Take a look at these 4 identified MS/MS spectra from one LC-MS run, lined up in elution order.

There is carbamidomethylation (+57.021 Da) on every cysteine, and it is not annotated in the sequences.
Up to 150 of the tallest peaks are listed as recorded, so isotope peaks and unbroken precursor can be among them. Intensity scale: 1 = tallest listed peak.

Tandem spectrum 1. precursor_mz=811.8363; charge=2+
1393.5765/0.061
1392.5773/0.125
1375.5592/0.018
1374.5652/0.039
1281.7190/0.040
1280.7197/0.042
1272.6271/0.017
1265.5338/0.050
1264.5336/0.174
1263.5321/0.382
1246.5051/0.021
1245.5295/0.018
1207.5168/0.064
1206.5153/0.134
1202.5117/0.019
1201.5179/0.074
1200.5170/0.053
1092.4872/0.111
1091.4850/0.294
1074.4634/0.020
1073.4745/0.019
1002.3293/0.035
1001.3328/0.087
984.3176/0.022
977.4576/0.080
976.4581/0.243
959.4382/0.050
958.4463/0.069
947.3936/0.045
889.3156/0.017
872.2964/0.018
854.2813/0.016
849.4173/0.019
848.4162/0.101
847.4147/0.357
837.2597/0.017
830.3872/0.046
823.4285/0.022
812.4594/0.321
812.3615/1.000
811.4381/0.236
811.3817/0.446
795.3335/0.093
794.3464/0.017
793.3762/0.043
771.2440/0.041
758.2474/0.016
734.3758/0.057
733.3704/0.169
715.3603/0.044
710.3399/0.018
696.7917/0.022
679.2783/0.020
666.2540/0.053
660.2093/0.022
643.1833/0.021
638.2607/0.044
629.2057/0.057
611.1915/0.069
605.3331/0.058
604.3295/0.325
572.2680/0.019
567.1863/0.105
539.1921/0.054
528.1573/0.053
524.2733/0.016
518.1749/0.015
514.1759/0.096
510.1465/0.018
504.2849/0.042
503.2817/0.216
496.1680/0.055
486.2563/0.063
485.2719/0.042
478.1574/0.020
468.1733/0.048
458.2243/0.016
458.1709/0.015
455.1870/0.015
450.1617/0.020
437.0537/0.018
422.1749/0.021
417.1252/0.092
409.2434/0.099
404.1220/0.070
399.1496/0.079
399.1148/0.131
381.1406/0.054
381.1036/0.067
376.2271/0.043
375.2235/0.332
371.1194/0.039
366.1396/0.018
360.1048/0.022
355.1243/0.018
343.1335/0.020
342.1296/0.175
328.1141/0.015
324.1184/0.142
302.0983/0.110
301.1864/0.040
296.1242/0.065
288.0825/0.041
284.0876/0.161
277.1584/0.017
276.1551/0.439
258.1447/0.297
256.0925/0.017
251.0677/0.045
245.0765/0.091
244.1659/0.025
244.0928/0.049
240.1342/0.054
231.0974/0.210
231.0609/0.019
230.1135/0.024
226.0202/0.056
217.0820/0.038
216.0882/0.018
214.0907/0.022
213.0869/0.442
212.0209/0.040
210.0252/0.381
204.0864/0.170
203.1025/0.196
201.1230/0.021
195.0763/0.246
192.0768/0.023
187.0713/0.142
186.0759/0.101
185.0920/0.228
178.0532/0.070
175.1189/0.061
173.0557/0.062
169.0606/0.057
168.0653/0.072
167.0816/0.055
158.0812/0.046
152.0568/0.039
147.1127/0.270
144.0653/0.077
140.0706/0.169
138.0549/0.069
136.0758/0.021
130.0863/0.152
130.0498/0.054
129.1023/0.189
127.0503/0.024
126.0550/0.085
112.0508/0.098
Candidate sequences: {"ETEGDDENETQVEK": "99%"}
Formula: C63H99N17O33
Monoisotopic mass: 1621.6591 Da
Source protein: Uncharacterized protein (PLOB_00011166, A0ABN8NEK7)
Residues: 666-679
Observed mass: 1621.658 Da
Assigned peaks:
* 129.1023 = y1-H2O
* 130.0863 = y1-NH3
* 147.1127 = y1
* 169.0606 = int(EG-H2O)
* 173.0557 = int(GD)
* 187.0713 = int(EG)
* 203.1025 = a2
* 213.0869 = b2-H2O
* 214.0907 = b2-H2O iso1
* 217.0820 = int(DE-CO)
* 230.1135 = int(TQ)
* 231.0609 = int(DD)
* 231.0974 = b2
* 244.0928 = int(EN)
* 245.0765 = int(DE)
* 258.1447 = y2-H2O
* 276.1551 = y2
* 277.1584 = y2 iso1
* 284.0876 = int(EGD-H2O)
* 288.0825 = int(GDD)
* 302.0983 = int(EGD)
* 342.1296 = b3-H2O
* 343.1335 = b3-H2O iso1
* 360.1048 = int(DDE)
* 375.2235 = y3
* 376.2271 = y3 iso1
* 399.1496 = b4-H2O
* 417.1252 = int(EGDD)
* 458.2243 = int(ETQV)
* 485.2719 = y4-H2O
* 486.2563 = y4-NH3
* 503.2817 = y4
* 504.2849 = y4 iso1
* 514.1759 = b5-H2O
* 604.3295 = y5
* 605.3331 = y5 iso1
* 629.2057 = b6-H2O
* 696.7917 = y12^2
* 715.3603 = y6-H2O
* 733.3704 = y6
* 734.3758 = y6 iso1
* 758.2474 = b7-H2O
* 830.3872 = y7-NH3
* 847.4147 = y7
* 848.4162 = y7 iso1
* 849.4173 = y7 iso2
* 872.2964 = b8-H2O
* 958.4463 = y8-H2O
* 976.4581 = y8
* 977.4576 = y8 iso1
* 1001.3328 = b9-H2O
* 1002.3293 = b9-H2O iso1
* 1073.4745 = y9-H2O
* 1074.4634 = y9-NH3
* 1091.4850 = y9
* 1092.4872 = y9 iso1
* 1206.5153 = y10
* 1207.5168 = y10 iso1
* 1245.5295 = y11-H2O
* 1246.5051 = y11-NH3
* 1263.5321 = y11
* 1264.5336 = y11 iso1
* 1265.5338 = y11 iso2
* 1374.5652 = y12-H2O
* 1375.5592 = y12-H2O iso1
* 1392.5773 = y12
* 1393.5765 = y12 iso1

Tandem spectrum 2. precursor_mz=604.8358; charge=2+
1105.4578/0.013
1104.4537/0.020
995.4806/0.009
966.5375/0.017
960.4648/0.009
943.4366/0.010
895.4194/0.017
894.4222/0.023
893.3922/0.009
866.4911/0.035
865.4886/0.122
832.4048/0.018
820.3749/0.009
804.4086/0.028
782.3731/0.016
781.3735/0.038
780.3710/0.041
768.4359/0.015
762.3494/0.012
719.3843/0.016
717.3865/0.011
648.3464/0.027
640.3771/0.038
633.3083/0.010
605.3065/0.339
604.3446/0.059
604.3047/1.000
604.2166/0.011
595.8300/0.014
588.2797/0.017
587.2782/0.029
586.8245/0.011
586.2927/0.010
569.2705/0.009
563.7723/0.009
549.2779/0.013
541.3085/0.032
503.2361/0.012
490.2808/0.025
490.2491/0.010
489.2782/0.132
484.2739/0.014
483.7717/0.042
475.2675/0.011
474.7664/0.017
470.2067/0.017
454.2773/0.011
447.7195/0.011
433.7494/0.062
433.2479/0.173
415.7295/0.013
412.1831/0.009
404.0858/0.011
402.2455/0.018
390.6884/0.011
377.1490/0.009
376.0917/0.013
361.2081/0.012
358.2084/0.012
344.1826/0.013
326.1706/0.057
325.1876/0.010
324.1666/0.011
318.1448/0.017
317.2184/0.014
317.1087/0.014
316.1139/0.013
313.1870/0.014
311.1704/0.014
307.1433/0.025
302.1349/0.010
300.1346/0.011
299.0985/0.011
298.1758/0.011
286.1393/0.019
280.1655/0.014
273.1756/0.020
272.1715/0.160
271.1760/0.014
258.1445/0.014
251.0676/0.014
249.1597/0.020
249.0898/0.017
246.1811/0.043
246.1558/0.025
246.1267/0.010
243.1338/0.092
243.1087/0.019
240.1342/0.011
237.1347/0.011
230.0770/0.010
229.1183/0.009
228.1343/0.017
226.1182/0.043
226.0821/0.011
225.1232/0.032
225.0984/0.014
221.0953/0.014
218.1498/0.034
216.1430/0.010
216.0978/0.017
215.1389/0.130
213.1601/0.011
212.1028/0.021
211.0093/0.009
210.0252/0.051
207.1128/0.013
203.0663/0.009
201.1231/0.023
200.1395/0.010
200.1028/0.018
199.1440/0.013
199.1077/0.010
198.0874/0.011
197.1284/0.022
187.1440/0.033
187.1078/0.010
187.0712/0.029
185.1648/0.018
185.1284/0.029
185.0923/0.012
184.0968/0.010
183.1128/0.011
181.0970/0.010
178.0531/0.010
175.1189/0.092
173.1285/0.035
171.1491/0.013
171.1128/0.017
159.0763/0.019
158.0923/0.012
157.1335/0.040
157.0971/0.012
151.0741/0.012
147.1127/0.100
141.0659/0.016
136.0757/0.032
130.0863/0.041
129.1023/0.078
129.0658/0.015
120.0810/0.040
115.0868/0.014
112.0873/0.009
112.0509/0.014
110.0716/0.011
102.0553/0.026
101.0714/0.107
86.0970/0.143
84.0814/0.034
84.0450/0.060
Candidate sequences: {"ELTPQVSHVAK": "99%"}
Formula: C53H89N15O17
Monoisotopic mass: 1207.6561 Da
Source protein: Vinculin (PLOB_00004932, A0ABN8QBZ3)
Residues: 562-572
Observed mass: 1207.657 Da
Assigned peaks:
* 84.0450 = imm E-H2O
* 84.0814 = imm K-NH3
* 86.0970 = imm L/I
* 101.0714 = imm Q
* 102.0553 = a1
* 110.0716 = imm H
* 129.1023 = y1-H2O
* 130.0863 = y1-NH3
* 147.1127 = y1
* 200.1395 = y2-H2O
* 201.1231 = y2-NH3
* 215.1389 = a2
* 216.1430 = a2 iso1
* 218.1498 = y2
* 225.1232 = b2-H2O
* 243.1338 = b2
* 317.2184 = y3
* 324.1666 = int(VSH)
* 325.1876 = int(PQV)
* 326.1706 = b3-H2O
* 344.1826 = b3
* 433.2479 = y8^2
* 433.7494 = y8^2 iso1
* 454.2773 = y4
* 474.7664 = y9-H2O^2
* 475.2675 = y9-H2O^2 iso1
* 483.7717 = y9^2
* 484.2739 = y9^2 iso1
* 541.3085 = y5
* 549.2779 = int(PQVSH)
* 595.8300 = prec-H2O^2
* 640.3771 = y6
* 648.3464 = int(PQVSHV)
* 768.4359 = y7
* 865.4886 = y8
* 866.4911 = y8 iso1
* 966.5375 = y9

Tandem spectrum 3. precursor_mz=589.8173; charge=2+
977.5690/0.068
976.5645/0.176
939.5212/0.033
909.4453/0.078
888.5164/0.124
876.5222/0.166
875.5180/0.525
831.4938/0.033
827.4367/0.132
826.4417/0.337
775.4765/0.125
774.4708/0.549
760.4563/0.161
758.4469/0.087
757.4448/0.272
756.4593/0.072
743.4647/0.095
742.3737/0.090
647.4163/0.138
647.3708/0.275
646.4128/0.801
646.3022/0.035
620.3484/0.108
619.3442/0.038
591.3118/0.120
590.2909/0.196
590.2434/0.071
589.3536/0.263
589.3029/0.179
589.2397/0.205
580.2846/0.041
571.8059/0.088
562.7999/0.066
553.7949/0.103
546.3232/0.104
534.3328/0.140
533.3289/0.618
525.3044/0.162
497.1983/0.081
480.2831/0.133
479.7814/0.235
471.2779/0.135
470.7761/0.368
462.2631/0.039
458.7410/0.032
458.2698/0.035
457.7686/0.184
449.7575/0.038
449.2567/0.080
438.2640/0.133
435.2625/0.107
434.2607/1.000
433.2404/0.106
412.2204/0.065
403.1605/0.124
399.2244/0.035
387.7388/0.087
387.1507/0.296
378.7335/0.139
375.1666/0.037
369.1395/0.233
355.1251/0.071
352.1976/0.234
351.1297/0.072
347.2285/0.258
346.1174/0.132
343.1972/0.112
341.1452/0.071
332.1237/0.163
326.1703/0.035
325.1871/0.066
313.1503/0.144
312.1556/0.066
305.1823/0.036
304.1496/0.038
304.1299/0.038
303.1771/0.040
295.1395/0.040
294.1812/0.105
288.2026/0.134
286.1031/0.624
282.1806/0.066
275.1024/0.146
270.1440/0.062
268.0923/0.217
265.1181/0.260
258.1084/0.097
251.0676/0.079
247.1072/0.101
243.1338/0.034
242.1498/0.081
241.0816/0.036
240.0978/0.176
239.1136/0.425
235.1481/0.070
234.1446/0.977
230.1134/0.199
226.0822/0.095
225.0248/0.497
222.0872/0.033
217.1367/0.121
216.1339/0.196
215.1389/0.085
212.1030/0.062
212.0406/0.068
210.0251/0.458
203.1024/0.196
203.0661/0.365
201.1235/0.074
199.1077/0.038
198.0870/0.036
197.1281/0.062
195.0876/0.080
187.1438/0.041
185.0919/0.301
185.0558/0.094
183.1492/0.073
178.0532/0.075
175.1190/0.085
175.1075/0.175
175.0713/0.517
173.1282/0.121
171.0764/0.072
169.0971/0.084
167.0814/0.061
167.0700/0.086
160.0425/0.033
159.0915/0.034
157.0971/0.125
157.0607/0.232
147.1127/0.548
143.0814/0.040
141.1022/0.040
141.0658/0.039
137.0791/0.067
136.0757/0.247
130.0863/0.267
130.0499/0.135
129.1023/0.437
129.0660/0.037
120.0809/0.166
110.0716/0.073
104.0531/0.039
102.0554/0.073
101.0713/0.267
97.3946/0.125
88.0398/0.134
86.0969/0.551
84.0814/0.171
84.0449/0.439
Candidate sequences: {"DSTTQLVSISK": "99%"}
Formula: C49H87N13O20
Monoisotopic mass: 1177.6190 Da
Source protein: Transferrin-like domain-containing protein (PLOB_00008571, A0ABN8NAB6)
Residues: 327-337
Observed mass: 1177.620 Da
Assigned peaks:
* 84.0449 = imm Q-NH3
* 84.0814 = imm K-NH3
* 86.0969 = imm L/I
* 88.0398 = a1
* 101.0713 = imm Q
* 129.1023 = y1-H2O
* 130.0863 = y1-NH3
* 147.1127 = y1
* 173.1282 = int(SI-CO)
* 175.0713 = a2
* 175.1075 = int(TT-CO)
* 185.0558 = b2-H2O
* 185.0919 = int(TT-H2O)
* 201.1235 = int(SI)
* 203.0661 = b2
* 203.1024 = int(TT)
* 212.1030 = int(TQ-H2O)
* 216.1339 = y2-H2O
* 230.1134 = int(TQ)
* 234.1446 = y2
* 235.1481 = y2 iso1
* 242.1498 = int(QL)
* 286.1031 = b3-H2O
* 325.1871 = int(TQL-H2O)
* 343.1972 = int(TQL)
* 347.2285 = y3
* 378.7335 = y7-H2O^2
* 387.1507 = b4-H2O
* 387.7388 = y7^2
* 434.2607 = y4
* 435.2625 = y4 iso1
* 438.2640 = y8^2
* 479.7814 = y9-H2O^2
* 480.2831 = y9-H2O^2 iso1
* 533.3289 = y5
* 534.3328 = y5 iso1
* 646.3022 = b6
* 646.4128 = y6
* 647.4163 = y6 iso1
* 756.4593 = y7-H2O
* 757.4448 = y7-NH3
* 758.4469 = y7-NH3 iso1
* 774.4708 = y7
* 775.4765 = y7 iso1
* 875.5180 = y8
* 876.5222 = y8 iso1
* 976.5645 = y9
* 977.5690 = y9 iso1

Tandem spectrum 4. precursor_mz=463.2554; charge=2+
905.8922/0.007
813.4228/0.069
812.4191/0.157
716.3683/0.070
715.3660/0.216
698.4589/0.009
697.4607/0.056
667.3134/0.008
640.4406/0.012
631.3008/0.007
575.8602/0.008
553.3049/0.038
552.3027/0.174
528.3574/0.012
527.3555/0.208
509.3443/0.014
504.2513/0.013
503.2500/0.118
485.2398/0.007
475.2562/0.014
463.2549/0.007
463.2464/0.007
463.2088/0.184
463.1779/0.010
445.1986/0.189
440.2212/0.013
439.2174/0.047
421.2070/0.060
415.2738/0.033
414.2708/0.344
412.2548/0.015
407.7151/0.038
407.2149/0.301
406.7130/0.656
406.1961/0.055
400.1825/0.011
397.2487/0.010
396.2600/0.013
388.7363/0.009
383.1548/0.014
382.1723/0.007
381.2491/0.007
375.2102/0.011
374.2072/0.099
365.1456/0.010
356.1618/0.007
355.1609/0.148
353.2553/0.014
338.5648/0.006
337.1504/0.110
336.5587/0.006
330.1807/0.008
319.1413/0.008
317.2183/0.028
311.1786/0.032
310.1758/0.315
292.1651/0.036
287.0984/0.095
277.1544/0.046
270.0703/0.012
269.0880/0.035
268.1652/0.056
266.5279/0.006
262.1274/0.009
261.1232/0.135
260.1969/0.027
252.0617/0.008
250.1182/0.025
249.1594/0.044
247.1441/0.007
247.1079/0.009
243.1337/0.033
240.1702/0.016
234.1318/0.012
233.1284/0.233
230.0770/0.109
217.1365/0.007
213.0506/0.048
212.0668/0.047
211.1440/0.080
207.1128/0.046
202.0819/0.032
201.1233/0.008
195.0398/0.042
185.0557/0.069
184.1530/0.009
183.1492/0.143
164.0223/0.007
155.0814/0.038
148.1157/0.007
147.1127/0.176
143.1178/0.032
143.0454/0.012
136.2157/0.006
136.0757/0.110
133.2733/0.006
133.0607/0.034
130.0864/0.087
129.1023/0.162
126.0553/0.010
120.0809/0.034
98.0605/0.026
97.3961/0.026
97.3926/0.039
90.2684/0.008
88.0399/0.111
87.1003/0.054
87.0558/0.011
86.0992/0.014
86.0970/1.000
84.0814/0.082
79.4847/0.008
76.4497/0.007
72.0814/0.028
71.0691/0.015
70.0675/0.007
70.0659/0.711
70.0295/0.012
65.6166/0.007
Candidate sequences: {"LPYLEYK": "99%"}
Formula: C46H68N8O12
Monoisotopic mass: 924.4957 Da
Source protein: Failed axon connections protein (PLOB_00025530, A0ABN8NQE3)
Residues: 120-126
Observed mass: 924.496 Da
Assigned peaks:
* 70.0659 = imm P
* 71.0691 = imm P iso1
* 84.0814 = imm K-NH3
* 86.0970 = imm L/I
* 87.1003 = imm L/I iso1
* 129.1023 = y1-H2O
* 130.0864 = y1-NH3
* 136.0757 = imm Y
* 147.1127 = y1
* 148.1157 = y1 iso1
* 183.1492 = a2
* 184.1530 = a2 iso1
* 211.1440 = b2
* 233.1284 = int(PY-CO)
* 234.1318 = int(PY-CO) iso1
* 243.1337 = int(LE)
* 249.1594 = int(YL-CO)
* 261.1232 = int(PY)
* 262.1274 = int(PY) iso1
* 277.1544 = int(YL)
* 292.1651 = y2-H2O
* 310.1758 = y2
* 311.1786 = y2 iso1
* 374.2072 = b3
* 375.2102 = b3 iso1
* 406.1961 = int(YLE)
* 406.7130 = y6^2
* 407.2149 = y6^2 iso1
* 407.7151 = y6^2 iso2
* 421.2070 = y3-H2O
* 439.2174 = y3
* 440.2212 = y3 iso1
* 463.2549 = prec^2
* 503.2500 = int(PYLE)
* 504.2513 = int(PYLE) iso1
* 552.3027 = y4
* 553.3049 = y4 iso1
* 715.3660 = y5
* 716.3683 = y5 iso1
* 812.4191 = y6
* 813.4228 = y6 iso1

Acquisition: The sample was prepared from Porites lobata. Sample conditions: material: coral fragment; extract: host S9 post-mitochondrial protein fraction, tryptic digest. The digestion used trypsin. Fragmentation: HCD; instrument: Q Exactive.